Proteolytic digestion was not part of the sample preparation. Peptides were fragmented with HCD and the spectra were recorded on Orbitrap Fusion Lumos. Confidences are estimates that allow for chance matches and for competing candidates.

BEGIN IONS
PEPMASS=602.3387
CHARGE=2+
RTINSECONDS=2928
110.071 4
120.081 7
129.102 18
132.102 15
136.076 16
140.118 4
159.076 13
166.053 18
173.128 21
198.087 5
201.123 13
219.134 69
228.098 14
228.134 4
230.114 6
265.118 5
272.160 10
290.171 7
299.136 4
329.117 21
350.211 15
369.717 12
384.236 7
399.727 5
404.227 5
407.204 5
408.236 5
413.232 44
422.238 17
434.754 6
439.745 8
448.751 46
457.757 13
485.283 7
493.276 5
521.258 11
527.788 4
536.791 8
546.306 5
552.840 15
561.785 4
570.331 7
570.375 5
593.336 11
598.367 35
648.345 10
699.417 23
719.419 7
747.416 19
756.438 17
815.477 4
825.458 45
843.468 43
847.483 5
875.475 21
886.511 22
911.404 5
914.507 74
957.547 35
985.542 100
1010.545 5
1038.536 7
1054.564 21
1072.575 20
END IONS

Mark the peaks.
{"y1": 132.10, "internal TG": 159.08, "y2-18": 201.12, "y2": 219.13, "internal QV": 228.13, "internal SAA": 230.11, "y3-18": 272.16, "y3": 290.17, "b6^2": 350.21, "b7-18^2": 369.72, "b3": 384.24, "b8-18^2": 413.23, "b8^2": 422.24, "b9-18^2": 448.75, "b9^2": 457.76, "b4": 485.28, "b10^2": 493.28, "b11-18^2": 527.79, "b11^2": 536.79, "a5": 570.38, "prec-18^2": 593.34, "b5": 598.37, "b6": 699.42, "b7": 756.44, "a8": 815.48, "b8-18": 825.46, "b8": 843.47, "a9": 886.51, "b9": 914.51, "a10": 957.55, "b10": 985.54, "b11-18": 1054.56, "b11": 1072.58}

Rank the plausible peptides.
RQVTITGSAASI
Estimated confidence: confident
Another precursor seems to contribute: QRSYLVQYM(ox) (2+), giving y1 166.05, y2 329.12, b5 648.35, b6 747.42, b7 875.48, b8 1038.54